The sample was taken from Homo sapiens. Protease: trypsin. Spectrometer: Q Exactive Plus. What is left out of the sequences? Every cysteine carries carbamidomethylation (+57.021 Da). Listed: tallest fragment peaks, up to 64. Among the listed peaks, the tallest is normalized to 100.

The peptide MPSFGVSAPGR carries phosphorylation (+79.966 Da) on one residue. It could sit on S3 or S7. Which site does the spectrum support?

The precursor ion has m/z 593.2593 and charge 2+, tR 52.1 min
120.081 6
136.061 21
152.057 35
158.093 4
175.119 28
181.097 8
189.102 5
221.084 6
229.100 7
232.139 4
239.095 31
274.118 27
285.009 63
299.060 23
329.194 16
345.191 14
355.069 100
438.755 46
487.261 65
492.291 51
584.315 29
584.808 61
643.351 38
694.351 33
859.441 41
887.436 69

site: S3 | peptide: MPS[+79.9663]FGVSAPGR. Ion(s) y5 at 487.261 and y7 at 643.351: match for S3, no match for S7.

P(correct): 0.99
Fragment matches: y1 +R (175.119), y2 +G (232.139), y3 +P (329.194), y5 +SA (487.261), y7 +GV (643.351), b2 +MP (229.100), y1-17 (158.093), y9-98 (859.441), imm(F) (120.081)